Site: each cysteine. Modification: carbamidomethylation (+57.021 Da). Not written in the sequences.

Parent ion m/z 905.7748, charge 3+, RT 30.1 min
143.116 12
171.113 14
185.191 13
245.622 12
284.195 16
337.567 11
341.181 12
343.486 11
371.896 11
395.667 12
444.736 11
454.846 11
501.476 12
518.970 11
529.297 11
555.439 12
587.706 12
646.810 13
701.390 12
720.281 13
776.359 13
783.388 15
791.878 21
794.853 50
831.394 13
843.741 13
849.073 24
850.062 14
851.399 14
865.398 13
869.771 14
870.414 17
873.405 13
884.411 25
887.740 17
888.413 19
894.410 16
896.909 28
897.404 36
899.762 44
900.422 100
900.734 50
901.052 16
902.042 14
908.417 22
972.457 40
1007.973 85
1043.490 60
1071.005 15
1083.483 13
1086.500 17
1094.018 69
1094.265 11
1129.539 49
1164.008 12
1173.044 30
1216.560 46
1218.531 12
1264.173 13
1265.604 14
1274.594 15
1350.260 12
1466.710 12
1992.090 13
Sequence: VALSSATAAQNIPSSVHCGCSKQWR (confident, 99%)
PTMs: only the fixed ones; Calculated mass: 2714.3017 Da; Observed mass: 2714.303 Da; Order taken from the database: V1-A2, P13-V16, H17-R25
Identified fragments:
143.116: a2
171.113: b2
284.195: b3
529.297: b6
701.390: b8
794.853: y13(2+)
849.073: y23(3+)
851.399: y14(2+)
899.762: prec-H2O(3+)
908.417: y15(2+)
972.457: y16(2+)
1007.973: y17(2+)
1043.490: y18(2+)
1094.018: y19(2+)
1129.539: y20(2+)
1173.044: y21(2+)
1216.560: y22(2+)
1218.531: y9

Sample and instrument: Experimental condition: run type: standard. Fragmented using HCD. Source: synthetic peptides.